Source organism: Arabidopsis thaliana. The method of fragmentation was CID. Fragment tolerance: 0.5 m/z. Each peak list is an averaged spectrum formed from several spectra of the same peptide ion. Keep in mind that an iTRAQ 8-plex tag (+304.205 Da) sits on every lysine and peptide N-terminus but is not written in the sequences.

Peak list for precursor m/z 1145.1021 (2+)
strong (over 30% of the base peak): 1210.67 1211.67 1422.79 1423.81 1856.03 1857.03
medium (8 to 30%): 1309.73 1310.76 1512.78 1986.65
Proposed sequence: EGNFDLVGNNFPVFFIR
Posterior probability: 90%
Matched intensity: 91% | Source protein: Catalase-2 (CAT2, P25819) | Protein positions: 130-146 | Organism: Arabidopsis thaliana
Annotated peaks: 1422.79: y12; 1210.67: y10; 1423.81: y12 isotope; 1211.67: y10 isotope; 1856.03: y16; 1857.03: y16 isotope; 1309.73: y11; 1310.76: y11 isotope